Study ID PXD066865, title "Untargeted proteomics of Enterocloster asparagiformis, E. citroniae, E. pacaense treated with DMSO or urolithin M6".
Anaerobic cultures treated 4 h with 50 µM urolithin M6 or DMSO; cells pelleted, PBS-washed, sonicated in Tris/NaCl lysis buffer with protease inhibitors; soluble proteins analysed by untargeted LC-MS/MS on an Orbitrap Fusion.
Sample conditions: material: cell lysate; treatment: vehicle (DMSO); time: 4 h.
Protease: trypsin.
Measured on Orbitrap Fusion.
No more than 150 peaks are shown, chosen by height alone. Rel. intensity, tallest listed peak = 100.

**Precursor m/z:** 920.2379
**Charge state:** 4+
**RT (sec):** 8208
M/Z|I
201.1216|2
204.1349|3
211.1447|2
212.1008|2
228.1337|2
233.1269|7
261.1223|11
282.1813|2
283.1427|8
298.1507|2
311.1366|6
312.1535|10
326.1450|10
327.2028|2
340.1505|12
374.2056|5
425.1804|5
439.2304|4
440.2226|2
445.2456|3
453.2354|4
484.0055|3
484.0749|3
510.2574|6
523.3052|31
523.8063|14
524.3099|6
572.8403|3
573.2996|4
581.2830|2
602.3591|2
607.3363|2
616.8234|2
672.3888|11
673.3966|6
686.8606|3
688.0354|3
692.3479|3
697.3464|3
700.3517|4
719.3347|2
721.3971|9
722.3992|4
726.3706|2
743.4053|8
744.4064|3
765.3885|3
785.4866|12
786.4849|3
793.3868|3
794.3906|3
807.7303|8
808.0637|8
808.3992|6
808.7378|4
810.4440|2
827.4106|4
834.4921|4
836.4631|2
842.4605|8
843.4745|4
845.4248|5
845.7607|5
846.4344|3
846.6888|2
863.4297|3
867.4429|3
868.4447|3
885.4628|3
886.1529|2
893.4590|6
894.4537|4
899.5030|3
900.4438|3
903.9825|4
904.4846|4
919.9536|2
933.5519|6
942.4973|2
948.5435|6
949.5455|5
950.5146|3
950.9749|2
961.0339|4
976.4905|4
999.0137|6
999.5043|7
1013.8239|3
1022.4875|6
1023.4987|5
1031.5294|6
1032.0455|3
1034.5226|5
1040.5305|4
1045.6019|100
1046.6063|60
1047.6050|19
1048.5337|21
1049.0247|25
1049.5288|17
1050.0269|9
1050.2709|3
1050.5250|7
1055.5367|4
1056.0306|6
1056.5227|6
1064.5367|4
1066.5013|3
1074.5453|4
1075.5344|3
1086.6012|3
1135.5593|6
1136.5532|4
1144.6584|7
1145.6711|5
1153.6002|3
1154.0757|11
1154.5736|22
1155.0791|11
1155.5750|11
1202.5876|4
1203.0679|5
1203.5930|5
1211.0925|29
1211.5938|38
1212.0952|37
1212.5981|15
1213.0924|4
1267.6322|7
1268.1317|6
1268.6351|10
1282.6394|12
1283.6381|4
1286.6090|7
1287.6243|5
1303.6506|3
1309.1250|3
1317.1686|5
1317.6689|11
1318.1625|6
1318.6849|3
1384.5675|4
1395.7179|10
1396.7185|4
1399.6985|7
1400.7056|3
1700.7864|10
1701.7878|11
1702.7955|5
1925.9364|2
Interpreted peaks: y(2) 204.13, internal-PI 211.14, internal-NP 212.10, internal-NL 228.13, internal-PY-CO 233.13, internal-PY 261.12, a(2) 283.14, b(2) 311.14, internal-PNN 326.15, internal-NLV 327.20, internal-PYI 374.21, b(3) 425.18, internal-IPNN 439.23, internal-PYIA 445.25, y(10)++ 523.31, y(10)++ isotope 523.81, y(10)++ 2nd isotope 524.31, y(11)++ 572.84, internal-PYIAQ 573.30, b(13)++ 700.35, y(8) 785.49, y(8) isotope 786.48, b(15)++ 793.39, b(23)+++ 807.73, b(23)+++ isotope 808.06, b(23)+++ 2nd isotope 808.40, b(23)+++ 3rd isotope 808.74, b(24)+++ 845.42, b(24)+++ isotope 845.76, b(8) 900.44, y(9) 948.54, y(9) isotope 949.55, y(10) 1045.60, y(10) isotope 1046.61, y(10) 2nd isotope 1047.61, b(20)++ 1048.53, y(11) 1144.66, y(11) isotope 1145.67, b(22)++ 1154.08, b(22)++ isotope 1154.57, b(22)++ 2nd isotope 1155.08, b(22)++ 3rd isotope 1155.58, b(23)-NH3++ 1202.59, b(23)++ 1211.09, b(23)++ isotope 1211.59, b(23)++ 2nd isotope 1212.10, b(23)++ 3rd isotope 1212.60, b(24)++ 1267.63, b(24)++ isotope 1268.13, b(24)++ 2nd isotope 1268.64, b(12) 1286.61, b(25)++ 1317.17, b(25)++ isotope 1317.67, b(25)++ 2nd isotope 1318.16, b(13) 1399.70, b(13) isotope 1400.71, b(16) 1700.79, b(16) isotope 1701.79, b(16) 2nd isotope 1702.80, b(18) 1925.94
Matches: {"YFNPIGAHESGLIGEDPKGIPNNLVPYIAQVAVGK": "firm"}
Molecular formula: C169H261N43O49 | Theoretical neutral mass: 3676.9253 Da | Error: -0.8 ppm | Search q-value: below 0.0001 | Order not fixed by the main ion series: Y1-F2, P4-H8, E9-L12, G14-E15, P17-K18, G19-I20, P21-N22, I28-V33, G34-K35